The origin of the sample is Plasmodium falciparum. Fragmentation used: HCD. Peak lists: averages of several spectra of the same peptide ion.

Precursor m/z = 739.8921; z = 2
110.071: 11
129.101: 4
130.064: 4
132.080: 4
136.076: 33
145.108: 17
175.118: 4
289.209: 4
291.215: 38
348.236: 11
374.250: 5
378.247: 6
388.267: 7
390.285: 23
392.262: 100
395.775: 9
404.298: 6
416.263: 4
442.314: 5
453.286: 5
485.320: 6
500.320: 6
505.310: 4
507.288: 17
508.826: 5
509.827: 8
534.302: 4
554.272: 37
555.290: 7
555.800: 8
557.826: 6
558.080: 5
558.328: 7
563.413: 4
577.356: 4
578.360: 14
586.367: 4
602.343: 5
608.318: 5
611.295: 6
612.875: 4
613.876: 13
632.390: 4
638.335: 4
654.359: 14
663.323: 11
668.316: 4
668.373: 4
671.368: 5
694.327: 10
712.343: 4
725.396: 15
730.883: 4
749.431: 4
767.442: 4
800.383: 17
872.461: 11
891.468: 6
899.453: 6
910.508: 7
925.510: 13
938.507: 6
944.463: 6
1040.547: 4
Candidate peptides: {"[iTRAQ4plex]-FFDGTLFDTK[iTRAQ4plex]": "almost certain, 99%"}
Modified residues: an iTRAQ 4-plex tag on the N-terminus and an iTRAQ 4-plex tag on K10 | Formula: C65[13C]6H103N13[15N]2O19 | Calculated mass: 1477.7697 Da | Bond coverage: 8 of 9 | Order taken from the database: F1-F2
Interpreted peaks: tag ion = 145.108 | y1 = 291.215 | y2-H2O = 374.250 | y2 = 392.262 | y3 = 507.288 | b3 = 554.272 | b4 = 611.295 | y4 = 654.359 | b5-H2O = 694.327 | b5 = 712.343 | p-H2O++ = 730.883 | y5-H2O = 749.431 | y5 = 767.442 | y7 = 925.510 | y8 = 1040.547